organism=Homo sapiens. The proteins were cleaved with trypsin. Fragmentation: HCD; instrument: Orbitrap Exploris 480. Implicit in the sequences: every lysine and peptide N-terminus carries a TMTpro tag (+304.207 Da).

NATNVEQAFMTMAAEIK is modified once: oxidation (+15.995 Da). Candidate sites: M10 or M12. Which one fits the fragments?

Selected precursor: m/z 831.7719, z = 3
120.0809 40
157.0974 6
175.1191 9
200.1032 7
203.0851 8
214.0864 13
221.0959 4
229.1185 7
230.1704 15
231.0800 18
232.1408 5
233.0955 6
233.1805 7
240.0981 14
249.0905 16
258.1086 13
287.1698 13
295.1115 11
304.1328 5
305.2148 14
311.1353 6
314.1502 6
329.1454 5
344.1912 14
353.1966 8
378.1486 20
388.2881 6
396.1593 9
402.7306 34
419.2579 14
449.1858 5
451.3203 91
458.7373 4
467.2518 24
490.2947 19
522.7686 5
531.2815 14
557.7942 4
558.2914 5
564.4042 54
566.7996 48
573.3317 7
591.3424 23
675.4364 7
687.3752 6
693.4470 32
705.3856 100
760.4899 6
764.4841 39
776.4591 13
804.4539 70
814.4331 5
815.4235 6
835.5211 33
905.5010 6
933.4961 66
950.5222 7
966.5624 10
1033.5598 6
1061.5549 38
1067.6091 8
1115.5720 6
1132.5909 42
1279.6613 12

Site = M10; peptide = NATNVEQAFM(ox)TMAAEIK. M10 accounts for y6 at 966.5624 and y7 at 1067.6091, which M12 cannot do.

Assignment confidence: near certain
Fragment annotation: 451.3203 -> y1, 564.4042 -> y2, 693.4470 -> y3, 764.4841 -> y4, 835.5211 -> y5, 966.5624 -> y6, 1067.6091 -> y7, 419.2579 -> b1, 490.2947 -> b2, 591.3424 -> b3, 705.3856 -> b4, 804.4539 -> b5, 933.4961 -> b6, 1061.5549 -> b7, 1132.5909 -> b8, 1279.6613 -> b9, 675.4364 -> y3-H2O, 573.3317 -> b3-H2O, 687.3752 -> b4-H2O, 1115.5720 -> b8-NH3, 776.4591 -> a5, 905.5010 -> a6, 1033.5598 -> a7, 200.1032 -> int. QA, 203.0851 -> int. MA, 221.0959 -> int. M(ox)T-CO, 229.1185 -> int. VE, 231.0800 -> int. M(ox)T-H2O, 233.0955 -> int. TM, 240.0981 -> int. EQ-H2O, 249.0905 -> int. M(ox)T, 258.1086 -> int. EQ, 295.1115 -> int. FM(ox), 304.1328 -> int. TMA, 311.1353 -> int. EQA-H2O, 329.1454 -> int. EQA, 378.1486 -> int. FM(ox)T-H2O, 396.1593 -> int. FM(ox)T, 120.0809 -> immonium F, 305.2148 -> cleaved tag